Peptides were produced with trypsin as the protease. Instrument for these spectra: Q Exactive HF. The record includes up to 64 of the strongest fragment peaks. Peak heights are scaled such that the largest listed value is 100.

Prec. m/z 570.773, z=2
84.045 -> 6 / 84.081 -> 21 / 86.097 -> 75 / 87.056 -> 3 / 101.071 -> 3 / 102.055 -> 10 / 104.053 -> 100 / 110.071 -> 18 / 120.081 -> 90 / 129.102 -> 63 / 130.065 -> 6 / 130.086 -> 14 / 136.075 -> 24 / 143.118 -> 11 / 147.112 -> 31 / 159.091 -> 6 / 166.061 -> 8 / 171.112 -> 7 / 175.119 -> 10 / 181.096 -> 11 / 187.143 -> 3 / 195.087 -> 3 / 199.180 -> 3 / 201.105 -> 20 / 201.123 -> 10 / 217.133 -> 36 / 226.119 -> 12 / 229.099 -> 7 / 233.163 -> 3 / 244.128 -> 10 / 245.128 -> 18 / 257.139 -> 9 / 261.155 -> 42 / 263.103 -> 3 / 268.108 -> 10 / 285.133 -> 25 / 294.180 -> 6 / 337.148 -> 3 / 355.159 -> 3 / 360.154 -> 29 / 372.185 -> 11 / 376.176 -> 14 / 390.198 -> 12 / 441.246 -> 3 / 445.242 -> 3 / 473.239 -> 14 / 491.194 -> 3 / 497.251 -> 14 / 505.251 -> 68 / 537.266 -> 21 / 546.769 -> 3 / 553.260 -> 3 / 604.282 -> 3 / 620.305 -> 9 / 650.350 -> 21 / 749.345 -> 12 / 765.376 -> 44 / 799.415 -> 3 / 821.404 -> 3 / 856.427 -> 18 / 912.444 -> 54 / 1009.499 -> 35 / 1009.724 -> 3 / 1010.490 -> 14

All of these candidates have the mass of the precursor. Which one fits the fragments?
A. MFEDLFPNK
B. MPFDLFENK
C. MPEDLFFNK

B fits best. Matched b and y ions: 4 for A, 12 for B and 6 for C.

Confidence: 0.99
Peak annotations: 104.053 imm. M; 120.081 imm. F; 86.097 imm. L/I; 505.251 y8++; 129.102 y1-H2O; 912.444 y7; 765.376 y6; 261.155 y2; 217.133 PF-CO internal; 1009.499 y8; 147.112 y1; 360.154 PFD internal; 84.081 imm. K-NH3; 537.266 y4; 650.350 y5; 201.105 a2; 245.128 PF internal; 130.086 y1-NH3; 473.239 PFDL internal; 390.198 y3; 749.345 PFDLFE internal; 372.185 y3-H2O; 244.128 y2-NH3; 102.055 imm. E; 620.305 PFDLF internal; 229.099 b2; 84.045 imm. E-H2O; 87.056 imm. N; 491.194 b4; 604.282 b5; 263.103 FD internal